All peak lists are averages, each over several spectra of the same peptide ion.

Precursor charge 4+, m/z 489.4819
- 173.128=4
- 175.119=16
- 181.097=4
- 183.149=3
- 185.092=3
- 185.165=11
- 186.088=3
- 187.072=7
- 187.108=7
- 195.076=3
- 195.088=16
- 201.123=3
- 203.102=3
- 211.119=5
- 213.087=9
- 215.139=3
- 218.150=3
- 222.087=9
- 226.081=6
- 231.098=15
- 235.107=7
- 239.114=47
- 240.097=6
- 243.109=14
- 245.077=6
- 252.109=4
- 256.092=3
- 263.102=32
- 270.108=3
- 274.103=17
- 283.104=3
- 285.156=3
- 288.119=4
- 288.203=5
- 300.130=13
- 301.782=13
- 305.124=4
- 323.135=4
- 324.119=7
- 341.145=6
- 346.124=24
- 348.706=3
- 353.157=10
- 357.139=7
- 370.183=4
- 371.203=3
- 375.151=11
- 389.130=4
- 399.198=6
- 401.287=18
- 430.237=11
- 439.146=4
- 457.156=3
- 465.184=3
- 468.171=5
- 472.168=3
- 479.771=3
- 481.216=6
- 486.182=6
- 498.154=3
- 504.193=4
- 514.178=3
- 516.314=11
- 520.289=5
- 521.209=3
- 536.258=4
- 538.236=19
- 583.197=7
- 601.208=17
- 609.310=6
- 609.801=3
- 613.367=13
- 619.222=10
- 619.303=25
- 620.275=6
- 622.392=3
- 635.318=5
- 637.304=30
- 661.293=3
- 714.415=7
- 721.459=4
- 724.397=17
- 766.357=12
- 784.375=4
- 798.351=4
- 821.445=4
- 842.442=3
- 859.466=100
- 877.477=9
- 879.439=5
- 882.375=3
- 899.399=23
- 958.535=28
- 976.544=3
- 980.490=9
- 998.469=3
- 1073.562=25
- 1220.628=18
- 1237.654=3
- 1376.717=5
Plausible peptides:
1. THNQGVFDVYT(ph)PDILR 99%
Modifications: phosphorylation on T11
Elemental formula: C84H128N23O29P
Monoisotopic mass: 1953.8986 Da
Backbone bonds with an ion: 13 of 15
Protein's organism: Escherichia coli
Peak assignments: {"y(1)": 175.119, "y(2)": 288.203, "y(3)": 401.287, "y(4)": 516.314, "y(5)": 613.367, "b(2)": 239.114, "b(3)": 353.157, "b(4)": 481.216, "b(5)": 538.236, "b(6)": 637.304, "b(7)": 784.375, "b(8)": 899.399, "b(9)": 998.469, "y(6)-H3PO4++": 348.706, "y(7)-H3PO4": 859.466, "y(7)-H3PO4++": 430.237, "y(8)-H3PO4": 958.535, "y(8)-H3PO4++": 479.771, "y(9)-H3PO4": 1073.562, "y(10)-H3PO4": 1220.628, "y(12)-H3PO4": 1376.717, "b(5)-NH3": 521.209, "b(6)-NH3": 620.275, "b(7)-H2O": 766.357, "b(8)-NH3": 882.375, "a(2)": 211.119, "a(6)": 609.310, "int PD-CO": 185.092, "int QG": 186.088, "int PD": 213.087, "int FD-CO": 235.107, "int NQ": 243.109, "int HN": 252.109, "int FD": 263.102, "int QGV": 285.156, "int NQG": 300.130, "int NQGV": 399.198}

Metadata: Source species: Escherichia coli. Precursor fragmentation: HCD.